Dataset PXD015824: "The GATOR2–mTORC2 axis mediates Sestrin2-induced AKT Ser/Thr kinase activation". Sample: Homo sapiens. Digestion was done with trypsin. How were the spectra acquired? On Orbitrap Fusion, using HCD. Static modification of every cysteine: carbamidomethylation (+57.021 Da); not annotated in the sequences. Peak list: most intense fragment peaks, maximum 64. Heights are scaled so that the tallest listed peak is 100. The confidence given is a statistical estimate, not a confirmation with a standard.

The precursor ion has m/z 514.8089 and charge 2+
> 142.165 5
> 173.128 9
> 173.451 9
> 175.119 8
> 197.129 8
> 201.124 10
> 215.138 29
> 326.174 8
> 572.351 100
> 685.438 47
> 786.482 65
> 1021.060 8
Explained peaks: y1 at 175.119, y5 at 572.351, y6 at 685.438, y7 at 786.482, b3-H2O at 326.174, a2 at 215.138
Ranking:
* ELTLGNLLR, high, 99%
Theoretical neutral mass: 1027.6026 Da
Precursor mass error: +0.6 ppm
Protein match: Protein FAM83D (FAM83D, Q9H4H8)
Position in protein: 323-331
Order taken from the database: E1-L2, G5-L8